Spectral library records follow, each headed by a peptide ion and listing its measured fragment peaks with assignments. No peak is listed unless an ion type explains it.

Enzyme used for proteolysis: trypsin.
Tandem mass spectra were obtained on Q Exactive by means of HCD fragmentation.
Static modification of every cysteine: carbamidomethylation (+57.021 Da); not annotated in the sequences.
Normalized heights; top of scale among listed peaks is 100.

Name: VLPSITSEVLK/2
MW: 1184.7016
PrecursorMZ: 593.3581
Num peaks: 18
102.055 10 imm E
129.103 31 y1-H2O
130.086 16 y1-NH3
147.112 33 y1
185.165 76 a2
213.160 27 b2
260.199 12 y2
280.166 14 int. LPS-H2O
298.178 11 int. LPS
399.225 14 int. PSIT
417.201 11 int. TSEV
487.283 100 y9++
575.337 17 y5
615.303 13 int. PSITSE
676.390 50 y6
789.474 42 y7
876.504 88 y8
973.558 83 y9
Match probability: 99%

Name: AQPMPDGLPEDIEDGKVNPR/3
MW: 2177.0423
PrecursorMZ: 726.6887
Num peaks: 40
172.109 3 a2
183.077 29 b2-NH3
185.092 4 int. PD-CO
200.103 49 b2
201.106 61 int. PM-CO
213.087 10 int. PD
227.103 3 int. PE
229.100 26 int. PM
243.133 3 int. IE
270.109 39 int. PDG
272.173 9 y2
297.156 10 b3
342.129 9 int. PED
383.193 32 int. PDGL
386.215 9 y3
455.211 3 int. LPED
480.246 3 int. PDGLP
485.284 7 y4
514.282 3 y9++
571.790 4 y10++
611.290 12 int. PMPDGL
636.318 3 y11++
670.402 28 y6
684.842 81 y12++
741.379 4 y13++
769.893 13 y14++
785.427 12 y7
827.414 9 y15++
866.928 4 y16-H2O++
875.934 63 y16++
914.469 18 y8
941.465 5 y17++
989.976 9 y18++
1027.559 14 y9
1142.572 8 y10
1271.613 5 y11
1351.655 4 y12-NH3
1368.677 100 y12
1538.761 3 y14
1750.849 5 y16
Match probability: 99%